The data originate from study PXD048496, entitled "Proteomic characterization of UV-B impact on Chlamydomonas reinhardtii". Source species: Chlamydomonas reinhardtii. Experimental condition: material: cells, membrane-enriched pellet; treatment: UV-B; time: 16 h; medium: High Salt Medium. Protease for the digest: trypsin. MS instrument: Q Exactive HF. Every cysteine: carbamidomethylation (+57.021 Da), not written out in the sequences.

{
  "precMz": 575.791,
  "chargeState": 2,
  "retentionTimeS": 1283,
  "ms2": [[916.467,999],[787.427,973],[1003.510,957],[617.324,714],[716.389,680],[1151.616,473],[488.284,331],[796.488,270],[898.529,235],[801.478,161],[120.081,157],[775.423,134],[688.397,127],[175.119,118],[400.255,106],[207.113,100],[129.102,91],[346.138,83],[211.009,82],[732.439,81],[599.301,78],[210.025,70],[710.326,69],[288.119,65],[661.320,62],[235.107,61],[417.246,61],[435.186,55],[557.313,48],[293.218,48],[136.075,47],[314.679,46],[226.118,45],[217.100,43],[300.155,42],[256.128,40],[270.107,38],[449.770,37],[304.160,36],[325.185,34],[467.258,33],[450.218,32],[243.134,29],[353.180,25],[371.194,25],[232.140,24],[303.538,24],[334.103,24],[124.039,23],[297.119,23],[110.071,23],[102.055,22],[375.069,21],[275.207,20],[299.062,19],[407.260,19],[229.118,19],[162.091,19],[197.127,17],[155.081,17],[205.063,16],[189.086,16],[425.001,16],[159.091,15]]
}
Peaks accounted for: 102.055 is imm. E, 120.081 is imm. F, 175.119 is y1, 207.113 is a2, 217.100 is b2-18, 229.118 is internal VE, 235.107 is b2, 243.134 is internal IE, 270.107 is internal SEA-18, 288.119 is internal SEA, 300.155 is internal EAV, 304.160 is y2, 346.138 is b3-18, 371.194 is internal AVEA, 417.246 is y3, 435.186 is b4, 488.284 is y4, 617.324 is y5, 716.389 is y6, 787.427 is y7, 916.467 is y8, 1003.510 is y9
Candidate: FSEAVEAIER
Reliability: 99%
Other candidates: none close
Elemental formula: C50H79N13O18
Calculated mass: 1149.5666 Da
Share of listed intensity explained: 67%
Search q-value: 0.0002
Protein's organism: Chlamydomonas reinhardtii
Order not fixed by the main ion series: none